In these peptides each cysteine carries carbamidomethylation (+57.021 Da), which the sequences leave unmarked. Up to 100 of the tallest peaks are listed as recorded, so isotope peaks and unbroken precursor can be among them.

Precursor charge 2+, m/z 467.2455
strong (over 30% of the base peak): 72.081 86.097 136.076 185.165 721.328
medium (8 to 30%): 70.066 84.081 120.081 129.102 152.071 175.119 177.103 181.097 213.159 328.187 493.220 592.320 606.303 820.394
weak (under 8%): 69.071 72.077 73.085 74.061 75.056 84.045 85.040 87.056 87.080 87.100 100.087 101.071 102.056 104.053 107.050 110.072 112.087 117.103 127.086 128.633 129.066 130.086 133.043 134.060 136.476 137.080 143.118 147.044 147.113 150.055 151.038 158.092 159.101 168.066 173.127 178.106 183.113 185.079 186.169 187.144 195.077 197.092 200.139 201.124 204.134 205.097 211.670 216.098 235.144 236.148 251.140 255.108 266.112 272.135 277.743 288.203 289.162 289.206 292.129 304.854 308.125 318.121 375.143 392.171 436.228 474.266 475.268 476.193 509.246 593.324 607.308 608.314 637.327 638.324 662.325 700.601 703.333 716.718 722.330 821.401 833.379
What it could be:
1. IVDLTGCR: 0.99
Elemental formula: C38H68N12O13S | Calculated mass: 932.4750 Da | Precursor mass error: +1.6 ppm | Explained intensity: 50% | Backbone bonds with an ion: 6 of 7 | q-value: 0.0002 | Neutral mass: 932.476 Da
Interpreted peaks: 72.081 (V immonium) | 73.085 (V immonium iso1) | 74.061 (T immonium) | 86.097 (L/I immonium) | 87.100 (L/I immonium iso1) | 112.087 (R-NH3 immonium) | 133.043 (C(cam) immonium) | 158.092 (y1-NH3) | 175.119 (y1) | 185.165 (a2) | 186.169 (a2 iso1) | 213.159 (b2) | 318.121 (y2-NH3) | 328.187 (b3) | 375.143 (y3-NH3) | 392.171 (y3) | 476.193 (y4-NH3) | 493.220 (y4) | 606.303 (y5) | 607.308 (y5 iso1) | 721.328 (y6) | 722.330 (y6 iso1) | 820.394 (y7) | 821.401 (y7 iso1)

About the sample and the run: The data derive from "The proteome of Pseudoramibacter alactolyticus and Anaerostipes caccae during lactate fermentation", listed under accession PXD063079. Species listed for the study: Anaerostipes caccae and Pseudoramibacter alactolyticus. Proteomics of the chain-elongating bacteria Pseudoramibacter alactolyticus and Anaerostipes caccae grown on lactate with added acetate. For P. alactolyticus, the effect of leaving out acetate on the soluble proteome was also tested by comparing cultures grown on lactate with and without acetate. Conditions of this sample: material: cells; time: mid-exponential phase. Protease used: trypsin. How were the spectra acquired? On Q Exactive, using HCD.